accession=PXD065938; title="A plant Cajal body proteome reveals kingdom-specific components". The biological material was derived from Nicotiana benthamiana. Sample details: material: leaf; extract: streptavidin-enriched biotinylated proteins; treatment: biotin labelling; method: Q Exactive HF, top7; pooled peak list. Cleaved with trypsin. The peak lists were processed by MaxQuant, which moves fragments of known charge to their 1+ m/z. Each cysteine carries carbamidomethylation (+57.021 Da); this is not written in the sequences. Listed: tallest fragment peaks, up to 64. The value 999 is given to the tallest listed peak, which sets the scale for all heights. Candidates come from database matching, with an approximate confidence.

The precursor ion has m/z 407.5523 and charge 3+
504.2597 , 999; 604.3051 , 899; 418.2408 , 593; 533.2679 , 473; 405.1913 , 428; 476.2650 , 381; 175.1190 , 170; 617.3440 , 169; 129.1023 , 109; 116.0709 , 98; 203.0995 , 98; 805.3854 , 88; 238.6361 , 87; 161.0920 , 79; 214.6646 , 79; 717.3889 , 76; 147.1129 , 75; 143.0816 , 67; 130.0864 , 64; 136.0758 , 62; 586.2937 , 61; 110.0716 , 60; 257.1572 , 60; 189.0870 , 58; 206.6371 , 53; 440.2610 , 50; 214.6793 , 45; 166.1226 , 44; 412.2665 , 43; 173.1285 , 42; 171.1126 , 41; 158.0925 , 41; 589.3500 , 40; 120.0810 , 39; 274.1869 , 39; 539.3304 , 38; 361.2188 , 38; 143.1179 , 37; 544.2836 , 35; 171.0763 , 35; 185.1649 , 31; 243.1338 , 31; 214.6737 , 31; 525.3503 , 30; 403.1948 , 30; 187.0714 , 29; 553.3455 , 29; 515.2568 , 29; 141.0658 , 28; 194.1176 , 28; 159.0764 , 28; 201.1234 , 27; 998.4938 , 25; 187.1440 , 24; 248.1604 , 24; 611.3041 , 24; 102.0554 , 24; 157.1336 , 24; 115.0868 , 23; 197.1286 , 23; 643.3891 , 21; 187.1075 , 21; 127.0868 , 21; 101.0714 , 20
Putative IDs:
* RTM[Oxidation]VLADGSVR (secure, 99%)
PTMs: oxidation on M3; Molecular formula: C49H89N17O17S; Theoretical neutral mass: 1219.6343 Da; Precursor mass error: +0.6 ppm; Share of listed intensity explained: 71%; Order not fixed by the main ion series: R1-M3
What each peak is: 175.1190 is y1, 274.1869 is y2, 361.2188 is y3, 418.2408 is y4, 533.2679 is y5, 604.3051 is y6, 717.3889 is y7, 405.1913 is b3, 203.0995 is b3(2+), 504.2597 is b4, 617.3440 is b5, 158.0925 is y1-NH3, 515.2568 is y5-H2O, 586.2937 is y6-H2O, 440.2610 is b4-CH4SO, 553.3455 is b5-CH4SO, 476.2650 is a4, 589.3500 is a5, 159.0764 is AD-CO internal, 187.0714 is AD internal, 187.1075 is SV internal